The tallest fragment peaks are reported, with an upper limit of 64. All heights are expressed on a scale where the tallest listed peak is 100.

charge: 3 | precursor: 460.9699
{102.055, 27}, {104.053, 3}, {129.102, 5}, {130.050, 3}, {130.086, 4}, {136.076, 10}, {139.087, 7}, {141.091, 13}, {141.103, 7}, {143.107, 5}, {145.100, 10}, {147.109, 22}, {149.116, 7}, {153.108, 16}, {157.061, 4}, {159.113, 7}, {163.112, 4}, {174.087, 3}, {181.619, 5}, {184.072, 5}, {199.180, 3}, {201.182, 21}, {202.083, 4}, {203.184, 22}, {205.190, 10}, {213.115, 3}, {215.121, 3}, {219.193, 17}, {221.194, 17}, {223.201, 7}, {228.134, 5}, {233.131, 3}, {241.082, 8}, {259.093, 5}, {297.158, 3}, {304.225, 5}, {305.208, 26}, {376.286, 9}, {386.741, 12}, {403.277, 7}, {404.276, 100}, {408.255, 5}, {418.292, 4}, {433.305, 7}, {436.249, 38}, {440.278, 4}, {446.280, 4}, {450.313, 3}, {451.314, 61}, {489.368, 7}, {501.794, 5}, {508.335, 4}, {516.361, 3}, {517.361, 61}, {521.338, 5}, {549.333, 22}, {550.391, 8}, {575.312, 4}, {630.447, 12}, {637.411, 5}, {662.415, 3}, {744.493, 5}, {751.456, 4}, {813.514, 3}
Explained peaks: y1 +K[+304.2054] (451.314); y2 +V (550.391); y3 +S (637.411); y4 +N (751.456); b1 +[+304.2054]-V (404.276); b2 +I (517.361); b3 +I (630.447); b4 +N (744.493); y1-18 (433.305); b5-18 (813.514); a1 (376.286); a2 (489.368); cleaved tag (305.208)
Interpretation: [+304.2054]-VIINSVK[+304.2054] - 0.99
Formula: C49[13C]14H113N15[15N]2O16
Theoretical neutral mass: 1379.8962 Da
Precursor mass error: -6.0 ppm
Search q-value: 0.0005
Precursor neutral mass: 1379.888 Da

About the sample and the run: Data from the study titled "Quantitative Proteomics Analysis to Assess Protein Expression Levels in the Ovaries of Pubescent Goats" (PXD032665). Material from Capra hircus was analysed. Sample details: strain: Anhui white goat; material: ovary; itraq mix: prepubertal and pubertal ovaries. Peptides were generated by digestion with trypsin. Spectra from Q Exactive HF.